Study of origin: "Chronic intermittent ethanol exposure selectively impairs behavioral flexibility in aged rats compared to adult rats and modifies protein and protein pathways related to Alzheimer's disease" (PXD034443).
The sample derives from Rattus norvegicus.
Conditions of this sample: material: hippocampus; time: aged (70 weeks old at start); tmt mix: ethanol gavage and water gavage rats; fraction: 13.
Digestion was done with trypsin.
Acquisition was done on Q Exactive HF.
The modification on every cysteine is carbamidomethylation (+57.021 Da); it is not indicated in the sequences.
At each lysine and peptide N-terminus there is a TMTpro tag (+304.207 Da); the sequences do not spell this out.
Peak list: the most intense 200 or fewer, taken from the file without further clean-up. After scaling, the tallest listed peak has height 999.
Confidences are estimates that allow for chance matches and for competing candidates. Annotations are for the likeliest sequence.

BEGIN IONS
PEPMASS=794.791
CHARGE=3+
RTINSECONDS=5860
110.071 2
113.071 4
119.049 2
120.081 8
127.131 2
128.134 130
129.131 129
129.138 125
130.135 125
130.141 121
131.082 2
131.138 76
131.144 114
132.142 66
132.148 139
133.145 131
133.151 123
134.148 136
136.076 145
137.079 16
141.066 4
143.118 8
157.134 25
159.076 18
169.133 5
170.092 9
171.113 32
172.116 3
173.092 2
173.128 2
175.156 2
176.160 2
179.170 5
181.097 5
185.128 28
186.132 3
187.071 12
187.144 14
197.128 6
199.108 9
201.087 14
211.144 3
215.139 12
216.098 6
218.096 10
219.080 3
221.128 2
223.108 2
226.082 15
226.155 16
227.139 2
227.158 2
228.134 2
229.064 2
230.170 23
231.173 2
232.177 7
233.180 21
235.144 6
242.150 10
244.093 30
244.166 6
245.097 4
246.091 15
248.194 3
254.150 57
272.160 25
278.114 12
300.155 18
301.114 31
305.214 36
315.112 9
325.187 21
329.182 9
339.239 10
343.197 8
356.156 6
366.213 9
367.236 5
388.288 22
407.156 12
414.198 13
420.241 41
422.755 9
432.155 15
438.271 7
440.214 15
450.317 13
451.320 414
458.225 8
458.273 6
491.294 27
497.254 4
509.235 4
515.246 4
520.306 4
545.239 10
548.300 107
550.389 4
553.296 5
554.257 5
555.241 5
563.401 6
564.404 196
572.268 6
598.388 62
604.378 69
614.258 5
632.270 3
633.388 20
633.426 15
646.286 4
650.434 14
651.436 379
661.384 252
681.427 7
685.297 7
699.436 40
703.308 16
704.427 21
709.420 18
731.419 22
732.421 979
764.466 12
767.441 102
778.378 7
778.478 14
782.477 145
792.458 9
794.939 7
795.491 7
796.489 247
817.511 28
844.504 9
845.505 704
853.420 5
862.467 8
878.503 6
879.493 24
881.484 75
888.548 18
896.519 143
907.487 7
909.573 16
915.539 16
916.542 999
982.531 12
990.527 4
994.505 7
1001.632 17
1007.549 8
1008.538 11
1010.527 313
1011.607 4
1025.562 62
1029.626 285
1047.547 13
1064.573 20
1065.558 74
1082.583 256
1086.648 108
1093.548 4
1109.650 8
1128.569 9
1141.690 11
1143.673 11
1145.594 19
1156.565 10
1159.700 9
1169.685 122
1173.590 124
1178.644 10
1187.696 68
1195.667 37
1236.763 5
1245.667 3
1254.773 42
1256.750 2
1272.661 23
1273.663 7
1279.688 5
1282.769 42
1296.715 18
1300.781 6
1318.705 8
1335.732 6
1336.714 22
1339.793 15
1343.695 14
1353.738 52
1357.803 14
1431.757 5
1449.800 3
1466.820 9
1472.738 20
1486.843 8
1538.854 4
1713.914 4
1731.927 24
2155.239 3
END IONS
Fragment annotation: 451.320 y1 +K, 564.404 y2 +L, 651.436 y3 +S, 782.477 y4 +M, 896.519 y5 +N, 1025.562 y6 +E, 1082.583 y7 +G, 1195.667 y8 +L, 1296.715 y9 +T, 1353.738 y10 +G, 1466.820 y11 +I, 420.241 b1 +D, 548.300 b2 +Q, 661.384 b3 +L, 732.421 b4 +A, 845.505 b5 +L, 916.542 b6 +A, 1029.626 b7 +I, 1086.648 b8 +G, 1187.696 b9 +T, 1300.781 b10 +L, 1357.803 b11 +G, 1486.843 b12 +E, 1731.927 b14 +NM, 633.426 y3-H2O, 764.466 y4-H2O, 878.503 y5-H2O, 879.493 y5-NH3, 1007.549 y6-H2O, 1008.538 y6-NH3, 1064.573 y7-H2O, 1065.558 y7-NH3, 1178.644 y8-NH3, 1279.688 y9-NH3, 1335.732 y10-H2O, 1336.714 y10-NH3, 1449.800 y11-NH3, 1011.607 b7-H2O, 1169.685 b9-H2O, 1282.769 b10-H2O, 1339.793 b11-H2O, 1713.914 b14-H2O, 520.306 a2, 633.388 a3, 704.427 a4, 817.511 a5, 888.548 a6, 1001.632 a7, 1159.700 a9, 131.082 int. GT-CO, 141.066 int. GT-H2O, 143.118 int. IG-CO, 157.134 int. LA-CO, 159.076 int. GT, 171.113 int. IG, 185.128 int. LA, 187.071 int. GE, 187.144 int. TL-CO, 197.128 int. TL-H2O, 215.139 int. TL, 216.098 int. EN-CO, 218.096 int. NM-CO, 219.080 int. MS, 226.082 int. EN-H2O, 242.150 int. QL, 244.093 int. EN, 246.091 int. NM, 254.150 int. IGT-H2O, 272.160 int. IGT, 300.155 int. LGE, 301.114 int. GEN, 329.182 int. GTLG, 343.197 int. AIGT, 414.198 int. LGEN, 432.155 int. GENM, 305.214 intact tag, 127.131 reporter ion, 128.134 reporter ion, 129.131 reporter ion, 129.138 reporter ion, 130.135 reporter ion, 130.141 reporter ion, 131.138 reporter ion, 131.144 reporter ion, 132.142 reporter ion, 132.148 reporter ion, 133.145 reporter ion, 133.151 reporter ion, 134.148 reporter ion, 172.116 int. IG 13C, 186.132 int. LA 13C, 245.097 int. EN 13C
Matches:
1) DQLALAIGTLGENMSLK [near certain]
Share of listed intensity explained: 79%
Backbone bonds with an ion: 16 of 16
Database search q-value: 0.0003
Source protein: Elongation factor Ts, mitochondrial (Tsfm, Q9QYU2)
Organism: Rattus norvegicus
Observed mass: 2381.351 Da